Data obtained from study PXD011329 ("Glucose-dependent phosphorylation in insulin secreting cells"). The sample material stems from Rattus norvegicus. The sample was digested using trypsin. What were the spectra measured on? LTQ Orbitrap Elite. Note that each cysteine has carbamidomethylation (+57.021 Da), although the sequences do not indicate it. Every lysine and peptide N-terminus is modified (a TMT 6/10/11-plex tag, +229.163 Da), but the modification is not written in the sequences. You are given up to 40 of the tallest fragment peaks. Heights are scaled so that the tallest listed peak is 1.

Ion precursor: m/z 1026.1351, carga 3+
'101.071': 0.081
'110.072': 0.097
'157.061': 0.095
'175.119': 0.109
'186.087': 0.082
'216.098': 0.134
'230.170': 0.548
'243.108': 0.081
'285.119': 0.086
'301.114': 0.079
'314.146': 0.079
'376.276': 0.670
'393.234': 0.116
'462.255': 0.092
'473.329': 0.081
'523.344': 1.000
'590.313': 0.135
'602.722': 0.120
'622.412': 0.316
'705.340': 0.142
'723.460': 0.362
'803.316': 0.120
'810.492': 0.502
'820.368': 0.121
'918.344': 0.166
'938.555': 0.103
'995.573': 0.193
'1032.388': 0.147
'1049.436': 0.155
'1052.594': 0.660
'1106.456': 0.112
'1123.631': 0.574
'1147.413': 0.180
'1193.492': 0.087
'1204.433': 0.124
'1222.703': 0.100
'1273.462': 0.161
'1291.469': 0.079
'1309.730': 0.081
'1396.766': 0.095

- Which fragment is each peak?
  376.276 → y1 +K
523.344 → y2 +F
622.412 → y3 +V
723.460 → y4 +T
810.492 → y5 +S
938.555 → y6 +Q
995.573 → y7 +G
1052.594 → y8 +G
1123.631 → y9 +A
1222.703 → y10 +V
1309.730 → y11 +S
1396.766 → y12 +S
393.234 → b1 +Y
803.316 → b4 +S(+79.97)QD
918.344 → b5 +D
1032.388 → b6 +N
1147.413 → b7 +D
1204.433 → b8 +G
1291.469 → b9 +S
462.255 → b2-H3PO4
590.313 → b3-H3PO4
705.340 → b4-H3PO4
820.368 → b5-H3PO4
1049.436 → b7-H3PO4
1106.456 → b8-H3PO4
1193.492 → b9-H3PO4
1273.462 → b9-H2O
186.087 → internal-GQ
216.098 → internal-QS
243.108 → internal-GGQ
314.146 → internal-AGGQ
101.071 → Q immonium
230.170 → whole tag

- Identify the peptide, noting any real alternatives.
    YS(+79.97)QDDNDGSSSSGASSVAGGQSTVFK [confident, 99%]

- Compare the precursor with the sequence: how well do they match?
  Compared with the calculated m/z (1026.1310), the error amounts to +4.0 ppm.

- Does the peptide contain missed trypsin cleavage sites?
  There are none.